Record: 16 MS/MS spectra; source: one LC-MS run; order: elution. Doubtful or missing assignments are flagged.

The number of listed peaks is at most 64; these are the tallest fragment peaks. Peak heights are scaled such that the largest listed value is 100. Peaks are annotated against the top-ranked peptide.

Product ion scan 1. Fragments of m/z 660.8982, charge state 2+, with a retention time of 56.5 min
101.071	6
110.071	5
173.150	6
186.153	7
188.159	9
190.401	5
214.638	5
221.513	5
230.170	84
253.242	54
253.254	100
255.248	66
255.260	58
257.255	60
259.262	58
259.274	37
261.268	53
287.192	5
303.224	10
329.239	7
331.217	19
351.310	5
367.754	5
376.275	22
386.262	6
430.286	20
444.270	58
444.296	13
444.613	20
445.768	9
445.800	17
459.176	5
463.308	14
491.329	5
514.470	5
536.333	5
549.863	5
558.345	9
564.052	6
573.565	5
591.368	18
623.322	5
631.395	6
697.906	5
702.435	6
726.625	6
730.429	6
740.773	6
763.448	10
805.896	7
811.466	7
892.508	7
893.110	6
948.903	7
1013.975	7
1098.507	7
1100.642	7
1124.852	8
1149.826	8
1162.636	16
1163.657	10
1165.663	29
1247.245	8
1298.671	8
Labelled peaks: y1 +K[TMT6plex] (376.275), y2 +S (463.308), y3 +Q (591.368), y5 +TA (763.448), b1 +[TMT6plex]-T (331.217), b2 +V (430.286), b3 +Q (558.345), b5 +TA (730.429), a1 (303.224), a5 (702.435), imm(Q) (101.071), intact tag (230.170)
Sequence: [TMT6plex]-TVQTAQSK[TMT6plex] [0.90]

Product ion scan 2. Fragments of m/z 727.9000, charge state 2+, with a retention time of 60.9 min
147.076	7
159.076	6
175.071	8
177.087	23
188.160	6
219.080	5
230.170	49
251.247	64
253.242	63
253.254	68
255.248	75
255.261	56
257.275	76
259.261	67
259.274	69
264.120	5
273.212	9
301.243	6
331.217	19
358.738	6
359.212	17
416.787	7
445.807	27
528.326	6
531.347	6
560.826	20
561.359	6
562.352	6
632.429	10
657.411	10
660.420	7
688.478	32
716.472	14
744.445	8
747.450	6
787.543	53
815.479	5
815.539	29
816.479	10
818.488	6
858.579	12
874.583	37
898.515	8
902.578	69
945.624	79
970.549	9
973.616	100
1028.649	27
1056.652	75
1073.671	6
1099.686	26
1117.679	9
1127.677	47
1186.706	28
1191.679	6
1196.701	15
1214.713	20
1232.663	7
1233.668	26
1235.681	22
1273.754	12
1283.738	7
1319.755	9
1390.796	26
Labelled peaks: y2 +SA (177.087), y3 +S (264.120), b1 +[TMT6plex]-E (359.212), b2 +K[TMT6plex] (716.472), b3 +V (815.539), b4 +S (902.578), b5 +A (973.616), b6^2 +M[Oxidation] (560.826), b7 +A (1191.679), y2-H2O (159.076), b6-CH4SO (1056.652), b7-CH4SO (1127.677), b8-CH4SO (1214.713), a1 (331.217), a2 (688.478), a3 (787.543), intact tag (230.170)
Sequence: [TMT6plex]-EK[TMT6plex]VSAM[Oxidation]ASSA [0.99]

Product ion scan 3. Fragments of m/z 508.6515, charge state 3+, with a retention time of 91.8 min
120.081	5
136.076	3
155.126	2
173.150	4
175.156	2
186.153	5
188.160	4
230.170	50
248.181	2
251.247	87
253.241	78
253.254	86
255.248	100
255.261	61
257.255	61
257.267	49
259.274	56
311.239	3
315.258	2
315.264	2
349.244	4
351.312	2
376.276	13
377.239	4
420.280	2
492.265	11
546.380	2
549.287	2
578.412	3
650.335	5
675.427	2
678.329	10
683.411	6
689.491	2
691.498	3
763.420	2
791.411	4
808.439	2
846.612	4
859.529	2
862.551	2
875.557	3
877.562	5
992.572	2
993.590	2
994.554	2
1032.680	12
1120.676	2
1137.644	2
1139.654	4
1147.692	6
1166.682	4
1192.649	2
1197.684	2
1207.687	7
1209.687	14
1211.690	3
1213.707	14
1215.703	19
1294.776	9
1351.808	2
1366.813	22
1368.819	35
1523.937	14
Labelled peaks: y1 +K[TMT6plex] (376.276), y3 +LK[TMT6plex] (846.612), y5 +GE (1032.680), b1 +[TMT6plex]-F (377.239), b2 +D (492.265), b3 +G (549.287), b4 +E (678.329), b5 +L (791.411), a1 (349.244), a4 (650.335), a5 (763.420), prec (1523.937), imm(F) (120.081), intact tag (230.170)
Sequence: [TMT6plex]-FDGELK[TMT6plex]K[TMT6plex] [0.80]; or [TMT6plex]-FDGEIK[TMT6plex]K[TMT6plex] [0.05]
These differ only by I and L, which have the same mass.

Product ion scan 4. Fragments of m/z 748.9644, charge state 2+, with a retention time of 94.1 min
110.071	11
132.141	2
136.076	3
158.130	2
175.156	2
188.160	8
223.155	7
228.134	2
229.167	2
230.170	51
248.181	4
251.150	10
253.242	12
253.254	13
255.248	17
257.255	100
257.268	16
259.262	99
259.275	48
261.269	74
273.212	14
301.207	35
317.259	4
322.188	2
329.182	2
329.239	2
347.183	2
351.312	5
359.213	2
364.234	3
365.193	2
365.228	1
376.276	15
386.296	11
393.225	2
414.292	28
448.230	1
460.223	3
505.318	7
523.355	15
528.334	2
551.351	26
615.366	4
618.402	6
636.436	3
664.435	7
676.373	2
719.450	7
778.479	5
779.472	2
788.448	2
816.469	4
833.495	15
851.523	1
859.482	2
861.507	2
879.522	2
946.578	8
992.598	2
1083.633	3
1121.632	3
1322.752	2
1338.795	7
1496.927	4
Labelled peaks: y1 +K[TMT6plex] (376.276), y2 +E (505.318), y3 +L (618.402), y4 +T (719.450), y5 +N (833.495), y6 +L (946.578), y7 +H (1083.633), b1 +[TMT6plex]-A (301.207), b2 +L (414.292), b3 +H (551.351), b4 +L (664.435), b5 +N (778.479), b6 +T (879.522), y5-NH3 (816.469), b6-H2O (861.507), a1 (273.212), a2 (386.296), a3 (523.355), a4 (636.436), prec (1496.927), internal LNT (329.182), internal LHL (364.234), internal HLN (365.193), imm(H) (110.071), intact tag (230.170)
Sequence: [TMT6plex]-ALHLNTLEK[TMT6plex] [0.99]

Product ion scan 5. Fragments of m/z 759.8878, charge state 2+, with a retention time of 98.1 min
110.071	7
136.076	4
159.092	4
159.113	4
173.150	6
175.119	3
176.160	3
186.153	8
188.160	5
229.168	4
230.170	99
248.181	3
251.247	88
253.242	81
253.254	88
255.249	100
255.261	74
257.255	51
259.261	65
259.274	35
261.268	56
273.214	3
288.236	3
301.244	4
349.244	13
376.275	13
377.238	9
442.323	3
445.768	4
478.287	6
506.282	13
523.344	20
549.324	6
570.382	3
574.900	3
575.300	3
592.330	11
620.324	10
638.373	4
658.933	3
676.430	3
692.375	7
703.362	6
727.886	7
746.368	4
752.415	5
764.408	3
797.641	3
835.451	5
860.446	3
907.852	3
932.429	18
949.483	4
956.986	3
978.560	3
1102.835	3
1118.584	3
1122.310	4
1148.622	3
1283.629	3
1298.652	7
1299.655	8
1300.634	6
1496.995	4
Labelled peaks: y1 +K[TMT6plex] (376.275), y2 +F (523.344), y3 +D (638.373), y4 +N (752.415), b1 +[TMT6plex]-F (377.238), b2 +E (506.282), b3 +N (620.324), y5-CH4SO (835.451), b4-CH4SO (703.362), b6-CH4SO (932.429), a1 (349.244), a2 (478.287), a3 (592.330), prec-CH4SO^2 (727.886), intact tag (230.170)
Sequence: [TMT6plex]-FENM[Oxidation]NDFK[TMT6plex] [0.90]

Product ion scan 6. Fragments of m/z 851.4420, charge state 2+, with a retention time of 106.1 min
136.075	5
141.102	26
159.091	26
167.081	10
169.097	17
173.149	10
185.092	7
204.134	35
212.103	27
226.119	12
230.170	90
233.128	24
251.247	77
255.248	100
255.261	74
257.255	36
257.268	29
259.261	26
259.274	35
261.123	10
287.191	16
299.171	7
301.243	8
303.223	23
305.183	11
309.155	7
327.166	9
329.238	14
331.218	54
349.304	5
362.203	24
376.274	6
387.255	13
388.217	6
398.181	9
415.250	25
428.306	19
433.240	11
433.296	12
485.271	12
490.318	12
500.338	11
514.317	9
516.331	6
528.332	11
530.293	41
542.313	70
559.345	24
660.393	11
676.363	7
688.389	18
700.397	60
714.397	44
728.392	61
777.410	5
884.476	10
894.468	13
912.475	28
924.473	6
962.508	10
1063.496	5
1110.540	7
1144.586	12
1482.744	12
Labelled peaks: y1 +K[TMT6plex] (376.274), y2 +G (433.296), b1 +[TMT6plex]-G (287.191), b2 +Q (415.250), b3 +L (528.332), b5 +AD (714.397), b7 +FT (962.508), y3-CH4SO (516.331), y4-CH4SO (676.363), y5-CH4SO (777.410), y6-CH4SO (924.473), y8-CH4SO (1110.540), a2 (387.255), a3 (500.338), intact tag (230.170)
Sequence: [TMT6plex]-GQLADFTC[Carbamidomethyl]M[Oxidation]GK[TMT6plex] [0.90]

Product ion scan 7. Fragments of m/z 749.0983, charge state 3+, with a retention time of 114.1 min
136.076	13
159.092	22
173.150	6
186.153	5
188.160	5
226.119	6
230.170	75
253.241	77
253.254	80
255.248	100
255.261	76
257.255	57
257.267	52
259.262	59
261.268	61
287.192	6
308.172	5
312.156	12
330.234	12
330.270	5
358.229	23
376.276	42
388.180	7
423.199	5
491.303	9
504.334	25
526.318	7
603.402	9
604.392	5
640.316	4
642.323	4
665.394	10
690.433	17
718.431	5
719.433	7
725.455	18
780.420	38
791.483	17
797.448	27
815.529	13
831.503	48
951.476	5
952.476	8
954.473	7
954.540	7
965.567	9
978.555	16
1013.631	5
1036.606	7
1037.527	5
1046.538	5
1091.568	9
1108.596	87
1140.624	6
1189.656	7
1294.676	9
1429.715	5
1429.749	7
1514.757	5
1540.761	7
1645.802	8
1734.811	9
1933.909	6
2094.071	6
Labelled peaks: y1 +K[TMT6plex] (376.276), y2 +D (491.303), y3 +I (604.392), y4 +N (718.431), b3 +[TMT6plex]-K[TMT6plex]ED (831.503), b4 +F (978.555), b6 +PN (1189.656), intact tag (230.170)
Sequence: [TMT6plex]-K[TMT6plex]EDFPNPQINIDK[TMT6plex] [0.90]
Likely interfering peptide: [TMT6plex]-GAPARDPVDWYTSVQK[TMT6plex], charge 3, m/z 750.08; its peaks: b2 (358.229), y2 (504.334), b4 (526.318), y3 (603.402), y4 (690.433), y5 (791.483), b6 (797.448), y6 (954.540), b9 (1108.596), y7 (1140.624), b10 (1294.676)

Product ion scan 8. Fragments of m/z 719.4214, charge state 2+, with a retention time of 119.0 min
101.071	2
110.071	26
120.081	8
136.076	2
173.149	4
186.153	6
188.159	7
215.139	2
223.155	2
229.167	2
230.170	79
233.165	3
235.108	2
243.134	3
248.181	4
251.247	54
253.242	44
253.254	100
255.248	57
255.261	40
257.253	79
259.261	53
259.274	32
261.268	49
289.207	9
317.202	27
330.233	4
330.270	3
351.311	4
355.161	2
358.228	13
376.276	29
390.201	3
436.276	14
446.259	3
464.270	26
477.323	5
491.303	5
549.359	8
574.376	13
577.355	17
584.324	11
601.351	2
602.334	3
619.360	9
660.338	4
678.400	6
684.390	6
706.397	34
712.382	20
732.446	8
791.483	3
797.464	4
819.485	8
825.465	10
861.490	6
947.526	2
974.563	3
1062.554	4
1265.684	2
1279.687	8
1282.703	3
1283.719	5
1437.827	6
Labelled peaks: y1 +K[TMT6plex] (376.276), y2 +D (491.303), y3 +Q (619.360), y4 +L (732.446), y5 +E (861.490), y6 +I (974.563), b1 +[TMT6plex]-S (317.202), b2 +F (464.270), b3 +I (577.355), b4 +E (706.397), b5 +L (819.485), y3-H2O (601.351), y3-NH3 (602.334), b2-H2O (446.259), a1 (289.207), a2 (436.276), a3 (549.359), a4 (678.400), a5 (791.483), prec (1437.827), internal FIE (390.201), imm(Q) (101.071), imm(F) (120.081), intact tag (230.170)
Sequence: [TMT6plex]-SFIELQDK[TMT6plex] [0.99]

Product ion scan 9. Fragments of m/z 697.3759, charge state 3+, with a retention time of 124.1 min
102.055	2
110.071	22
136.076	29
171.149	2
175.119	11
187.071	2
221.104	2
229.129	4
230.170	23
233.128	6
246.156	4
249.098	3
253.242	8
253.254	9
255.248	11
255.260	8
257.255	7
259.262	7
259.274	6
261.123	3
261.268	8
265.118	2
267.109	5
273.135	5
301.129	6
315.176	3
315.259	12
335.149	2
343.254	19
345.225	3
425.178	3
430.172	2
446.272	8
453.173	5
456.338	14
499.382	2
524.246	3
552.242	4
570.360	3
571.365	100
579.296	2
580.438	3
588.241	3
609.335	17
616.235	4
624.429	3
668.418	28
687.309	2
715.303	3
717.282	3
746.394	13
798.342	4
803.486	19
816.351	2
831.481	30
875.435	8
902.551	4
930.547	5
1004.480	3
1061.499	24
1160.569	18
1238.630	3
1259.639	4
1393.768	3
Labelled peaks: y1 +R (175.119), y2 +A (246.156), y3 +V (345.225), y4 +T (446.272), y5 +Y (609.335), y6 +H (746.394), y7 +E (875.435), y8 +E (1004.480), y9 +G (1061.499), y10 +V (1160.569), y11 +V (1259.639), b1 +[TMT6plex]-I (343.254), b2 +L (456.338), b3 +D (571.365), b4 +P (668.418), b5 +Y (831.481), b6 +V (930.547), y2-NH3 (229.129), a1 (315.259), a5 (803.486), a6 (902.551), internal GE (187.071), internal PY-CO (233.128), internal EH-H2O (249.098), internal PY (261.123), internal YT (265.118), internal EH (267.109), internal HY-CO (273.135), internal HY (301.129), internal EHY (430.172), internal GEEH (453.173), imm(E) (102.055), imm(H) (110.071), imm(Y) (136.076), intact tag (230.170)
Sequence: [TMT6plex]-ILDPYVVGEEHYTVAR [0.99]

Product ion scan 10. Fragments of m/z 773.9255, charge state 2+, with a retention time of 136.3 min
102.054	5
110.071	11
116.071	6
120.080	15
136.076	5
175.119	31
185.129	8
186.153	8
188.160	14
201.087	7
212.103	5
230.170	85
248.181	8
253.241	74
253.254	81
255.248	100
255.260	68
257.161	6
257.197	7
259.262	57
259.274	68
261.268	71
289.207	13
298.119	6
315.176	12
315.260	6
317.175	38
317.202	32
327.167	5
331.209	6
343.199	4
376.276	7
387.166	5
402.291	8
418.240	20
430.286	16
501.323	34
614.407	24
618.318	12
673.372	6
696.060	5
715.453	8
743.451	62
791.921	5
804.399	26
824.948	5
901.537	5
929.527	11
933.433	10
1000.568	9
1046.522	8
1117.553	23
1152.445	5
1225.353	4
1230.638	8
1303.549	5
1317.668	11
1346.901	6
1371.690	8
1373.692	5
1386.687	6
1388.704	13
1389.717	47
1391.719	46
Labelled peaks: y1 +R (175.119), y3 +GV (331.209), y4 +S (418.240), y6 +AE (618.318), y7 +W (804.399), y8 +E (933.433), y9 +L (1046.522), y10 +A (1117.553), y11 +L (1230.638), b1 +[TMT6plex]-S (317.202), b2 +L (430.286), b3 +A (501.323), b4 +L (614.407), b5 +E (743.451), b6 +W (929.527), b7 +A (1000.568), y2-NH3 (257.161), a1 (289.207), a2 (402.291), a5 (715.453), a6 (901.537), internal EWA (387.166), imm(E) (102.054), intact tag (230.170)
Sequence: [TMT6plex]-SLALEWAESGVR [0.99]

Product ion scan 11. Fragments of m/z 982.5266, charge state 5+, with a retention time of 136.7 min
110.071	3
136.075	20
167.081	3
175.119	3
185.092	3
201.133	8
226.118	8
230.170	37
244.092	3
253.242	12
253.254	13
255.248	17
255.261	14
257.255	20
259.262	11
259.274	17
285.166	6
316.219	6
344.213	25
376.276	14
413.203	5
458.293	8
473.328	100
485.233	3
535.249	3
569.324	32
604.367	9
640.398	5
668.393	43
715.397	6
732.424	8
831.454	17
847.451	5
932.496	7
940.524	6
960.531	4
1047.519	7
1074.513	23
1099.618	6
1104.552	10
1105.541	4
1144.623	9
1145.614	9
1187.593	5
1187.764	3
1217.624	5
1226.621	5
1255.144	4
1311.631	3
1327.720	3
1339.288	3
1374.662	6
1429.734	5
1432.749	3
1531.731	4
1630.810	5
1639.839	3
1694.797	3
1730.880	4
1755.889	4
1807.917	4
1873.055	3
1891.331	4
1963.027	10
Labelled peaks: y1 +K[TMT6plex] (376.276), y2 +P (473.328), y3 +M (604.367), y4 +Q (732.424), y5 +D (847.451), y6 +L (960.531), y8 +PS (1144.623), y13 (1730.880), b1 +[TMT6plex]-N (344.213), b3 +PQ (569.324), b4 +V (668.393), b5 +Y (831.454), b6 +T (932.496), y4-NH3 (715.397), b18-NH3^2 (1217.624), a1 (316.219), a4 (640.398), internal PS-H2O (167.081), internal PS (185.092), internal PQ (226.118), internal DQ (244.092), internal PSLD (413.203), internal PDQLEK[TMT6plex] (940.524), imm(H) (110.071), imm(Y) (136.075), intact tag (230.170)
Sequence: [TMT6plex]-NPQVYTNGLQADVHDK[TMT6plex]PDQLEK[TMT6plex]PLTM[Oxidation]QPSLDQMPK[TMT6plex] [0.90]

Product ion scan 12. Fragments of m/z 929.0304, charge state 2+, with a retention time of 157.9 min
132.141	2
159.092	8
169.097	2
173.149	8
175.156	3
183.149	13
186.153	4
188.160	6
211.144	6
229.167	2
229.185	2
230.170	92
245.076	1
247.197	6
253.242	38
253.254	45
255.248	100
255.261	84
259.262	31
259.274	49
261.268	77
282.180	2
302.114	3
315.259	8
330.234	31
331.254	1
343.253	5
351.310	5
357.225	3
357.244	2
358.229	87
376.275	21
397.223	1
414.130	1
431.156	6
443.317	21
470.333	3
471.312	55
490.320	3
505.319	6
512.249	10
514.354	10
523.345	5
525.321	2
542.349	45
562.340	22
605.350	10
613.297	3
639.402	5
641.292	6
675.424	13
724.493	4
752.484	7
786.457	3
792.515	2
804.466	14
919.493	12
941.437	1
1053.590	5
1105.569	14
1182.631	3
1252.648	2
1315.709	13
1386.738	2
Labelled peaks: y1 +K[TMT6plex] (376.275), y2 +E (505.319), y3 +G (562.340), y4 +L (675.424), y5 +E (804.466), y6 +D (919.493), y7 +W (1105.569), y9 +PI (1315.709), y10 +A (1386.738), b1 +[TMT6plex]-Q (358.229), b2 +L (471.312), b3 +A (542.349), b4 +P (639.402), b5 +I (752.484), b7 +WD (1053.590), b8 +E (1182.631), y5-H2O (786.457), b3-NH3 (525.321), a1 (330.234), a2 (443.317), a3 (514.354), a5 (724.493), internal LAP (282.180), internal PIW (397.223), internal WDE (431.156), internal PIWD (512.249), internal PIWDE (641.292), imm(W) (159.092), intact tag (230.170)
Sequence: [TMT6plex]-QLAPIWDELGEK[TMT6plex] [0.99]

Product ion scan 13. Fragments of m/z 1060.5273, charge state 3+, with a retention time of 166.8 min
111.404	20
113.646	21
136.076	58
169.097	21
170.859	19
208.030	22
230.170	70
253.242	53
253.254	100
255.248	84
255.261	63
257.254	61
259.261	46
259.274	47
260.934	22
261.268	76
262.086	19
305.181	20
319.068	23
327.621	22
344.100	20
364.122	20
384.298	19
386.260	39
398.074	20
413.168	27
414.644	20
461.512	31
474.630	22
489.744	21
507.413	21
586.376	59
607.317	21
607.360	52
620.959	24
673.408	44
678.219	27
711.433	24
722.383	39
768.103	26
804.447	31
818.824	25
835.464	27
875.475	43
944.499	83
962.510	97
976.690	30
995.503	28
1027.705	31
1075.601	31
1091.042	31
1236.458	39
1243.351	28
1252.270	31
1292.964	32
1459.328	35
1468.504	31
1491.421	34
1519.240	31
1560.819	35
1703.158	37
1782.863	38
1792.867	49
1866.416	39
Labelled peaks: y4 (607.360), y5 +D (722.383), y6 +L (835.464), y7 +C[Carbamidomethyl] (995.503), b2 +[TMT6plex]-GV (386.260), b4 +SI (586.376), b5 +S (673.408), b6 +M (804.447), b7 +A (875.475), b8 +S (962.510), b9 +L (1075.601), y7-NH3^2 (489.744), b8-H2O (944.499), internal PAED (413.168), imm(Y) (136.076), intact tag (230.170)
Sequence: [TMT6plex]-GVSISMASLYQPAEDGTFTC[Carbamidomethyl]LDGSSK[TMT6plex] [0.90]

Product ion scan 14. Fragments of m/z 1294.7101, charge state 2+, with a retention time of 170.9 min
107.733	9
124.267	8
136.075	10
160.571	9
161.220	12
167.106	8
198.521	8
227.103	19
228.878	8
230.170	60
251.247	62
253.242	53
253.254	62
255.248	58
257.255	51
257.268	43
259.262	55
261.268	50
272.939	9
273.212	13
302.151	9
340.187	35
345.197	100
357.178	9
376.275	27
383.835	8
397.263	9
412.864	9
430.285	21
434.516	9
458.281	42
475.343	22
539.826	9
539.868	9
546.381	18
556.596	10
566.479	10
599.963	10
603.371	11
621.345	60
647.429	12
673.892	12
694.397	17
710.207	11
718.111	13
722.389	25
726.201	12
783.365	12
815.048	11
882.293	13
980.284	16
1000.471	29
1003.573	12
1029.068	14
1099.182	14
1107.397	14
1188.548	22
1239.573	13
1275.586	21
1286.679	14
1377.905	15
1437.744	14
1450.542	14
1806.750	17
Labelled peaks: y1 +K[TMT6plex] (376.275), y2 +V (475.343), y3 +A (546.381), y4 +T (647.429), b1 +[TMT6plex]-D (345.197), b2 +I (458.281), b3 +Y (621.345), b4 +T (722.389), b6 +YD (1000.471), b8 +TS (1188.548), b9 +S (1275.586), a2 (430.285), a4 (694.397), internal PEL (340.187), imm(Y) (136.075), intact tag (230.170)
Sequence: [TMT6plex]-DIYTYDTSSPELLTLTAVK[TMT6plex] [0.99]

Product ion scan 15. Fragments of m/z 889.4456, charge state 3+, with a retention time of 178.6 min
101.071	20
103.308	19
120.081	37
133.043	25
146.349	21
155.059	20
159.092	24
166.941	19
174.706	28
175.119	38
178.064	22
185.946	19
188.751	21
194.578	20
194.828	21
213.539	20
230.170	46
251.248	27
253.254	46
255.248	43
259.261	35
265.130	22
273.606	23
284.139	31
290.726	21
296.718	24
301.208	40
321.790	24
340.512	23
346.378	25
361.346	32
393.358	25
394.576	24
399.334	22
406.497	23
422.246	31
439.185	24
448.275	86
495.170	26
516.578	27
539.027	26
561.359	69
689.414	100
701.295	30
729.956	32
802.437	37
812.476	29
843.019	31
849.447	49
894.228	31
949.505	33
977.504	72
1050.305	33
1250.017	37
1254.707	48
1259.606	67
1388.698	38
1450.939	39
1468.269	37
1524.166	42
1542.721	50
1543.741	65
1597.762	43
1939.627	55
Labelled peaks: y1 +R (175.119), y11 (1259.606), b1 +[TMT6plex]-A (301.208), b2 +F (448.275), b3 +I (561.359), b4 +Q (689.414), b5 +C[Carbamidomethyl] (849.447), b6 +Q (977.504), a6 (949.505), imm(Q) (101.071), imm(F) (120.081), imm(C(cam)) (133.043), imm(W) (159.092), intact tag (230.170)
Sequence: [TMT6plex]-AFIQC[Carbamidomethyl]QFPWGQDNVEEIISR [0.90]

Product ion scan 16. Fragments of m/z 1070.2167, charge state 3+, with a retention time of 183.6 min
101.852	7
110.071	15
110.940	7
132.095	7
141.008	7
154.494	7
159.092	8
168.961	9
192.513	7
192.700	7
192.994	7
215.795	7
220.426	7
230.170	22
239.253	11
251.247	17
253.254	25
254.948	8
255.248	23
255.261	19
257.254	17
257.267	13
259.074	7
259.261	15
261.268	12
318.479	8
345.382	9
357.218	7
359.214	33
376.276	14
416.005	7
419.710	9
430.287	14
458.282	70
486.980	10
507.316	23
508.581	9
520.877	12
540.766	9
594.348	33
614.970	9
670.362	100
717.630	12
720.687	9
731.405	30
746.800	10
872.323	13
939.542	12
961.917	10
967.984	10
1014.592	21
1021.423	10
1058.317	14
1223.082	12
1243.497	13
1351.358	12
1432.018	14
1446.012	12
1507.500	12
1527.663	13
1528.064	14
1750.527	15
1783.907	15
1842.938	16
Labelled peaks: y1 +K[TMT6plex] (376.276), y2 +M (507.316), y3 +S (594.348), y4 +H (731.405), y7 +GLL (1014.592), b1 +[TMT6plex]-E (359.214), b2 +V (458.282), b4 +PD (670.362), a2 (430.287), imm(H) (110.071), imm(W) (159.092), intact tag (230.170)
Sequence: [TMT6plex]-EVPDPNNDNLVLENTWDGLLHSMK[TMT6plex] [0.90]

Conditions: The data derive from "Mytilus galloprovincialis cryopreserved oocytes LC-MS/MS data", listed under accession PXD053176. Sample species: Mytilus galloprovincialis. Sample conditions: material: oocytes; multiplexed conditions: seawater control, DMSO 1.5 M, ethylene glycol 1.5 M, each cryoprotectant with flash freezing or monitored slow freezing; fraction: 5. Proteins were cut into peptides with trypsin. Measured on LTQ Orbitrap Elite.